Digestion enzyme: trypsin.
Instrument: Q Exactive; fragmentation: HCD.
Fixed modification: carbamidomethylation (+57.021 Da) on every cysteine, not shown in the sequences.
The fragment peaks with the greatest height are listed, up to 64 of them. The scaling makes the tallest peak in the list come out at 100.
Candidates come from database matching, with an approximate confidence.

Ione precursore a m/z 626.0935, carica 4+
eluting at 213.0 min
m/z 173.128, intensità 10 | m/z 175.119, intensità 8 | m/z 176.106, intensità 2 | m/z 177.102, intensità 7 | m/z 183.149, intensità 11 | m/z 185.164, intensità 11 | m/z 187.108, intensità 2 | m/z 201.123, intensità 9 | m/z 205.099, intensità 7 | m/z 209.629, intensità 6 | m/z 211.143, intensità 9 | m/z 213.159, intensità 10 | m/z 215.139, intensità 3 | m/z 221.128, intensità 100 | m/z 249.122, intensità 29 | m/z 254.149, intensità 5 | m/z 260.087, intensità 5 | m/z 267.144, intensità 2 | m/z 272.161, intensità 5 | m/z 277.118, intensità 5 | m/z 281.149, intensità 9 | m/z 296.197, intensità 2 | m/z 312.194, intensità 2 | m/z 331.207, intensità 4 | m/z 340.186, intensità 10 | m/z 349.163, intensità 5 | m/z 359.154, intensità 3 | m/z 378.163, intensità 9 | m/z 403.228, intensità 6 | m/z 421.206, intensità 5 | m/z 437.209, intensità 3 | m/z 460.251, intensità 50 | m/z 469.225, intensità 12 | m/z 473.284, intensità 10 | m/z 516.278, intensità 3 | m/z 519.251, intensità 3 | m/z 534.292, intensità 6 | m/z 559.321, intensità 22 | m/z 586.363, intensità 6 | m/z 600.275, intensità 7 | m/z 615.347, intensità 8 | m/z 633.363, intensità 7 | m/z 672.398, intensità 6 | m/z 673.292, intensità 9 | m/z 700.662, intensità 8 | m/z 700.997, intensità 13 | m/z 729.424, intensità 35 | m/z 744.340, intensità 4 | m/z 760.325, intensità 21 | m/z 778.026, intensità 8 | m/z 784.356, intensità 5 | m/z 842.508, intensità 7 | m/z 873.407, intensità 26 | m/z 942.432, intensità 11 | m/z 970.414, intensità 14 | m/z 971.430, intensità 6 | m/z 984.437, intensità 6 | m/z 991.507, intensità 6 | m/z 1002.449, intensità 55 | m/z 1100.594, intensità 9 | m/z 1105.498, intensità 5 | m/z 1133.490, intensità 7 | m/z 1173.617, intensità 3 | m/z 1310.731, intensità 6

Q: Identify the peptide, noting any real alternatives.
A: LVTYGVVSGDVTPIEEIGLVGVRE, 99%

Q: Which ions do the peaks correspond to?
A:
- y(3), 403.228
- y(4), 460.251
- y(5), 559.321
- y(6), 672.398
- y(7), 729.424
- y(8), 842.508
- y(10), 1100.594
- y(12), 1310.731
- b(2), 213.159
- b(5), 534.292
- b(6), 633.363
- b(10), 991.507
- b(3)-H2O, 296.197
- b(5)-H2O, 516.278
- b(6)-H2O, 615.347
- b(12)-H2O, 1173.617
- a(2), 185.164
- int. SGD, 260.087
- int. TPI, 312.194
- int. PIE, 340.186
- int. VSGD, 359.154
- int. VTYG, 421.206
- int. PIEE, 469.225

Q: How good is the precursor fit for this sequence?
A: +1.0 ppm, based on a calculated m/z of 626.0929.

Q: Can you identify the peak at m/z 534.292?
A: The ion at m/z 534.292 is b(5), corresponding to the first 5 residues (LVTYG), charge 1+.

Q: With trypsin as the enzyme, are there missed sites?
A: 1 missed, following R23.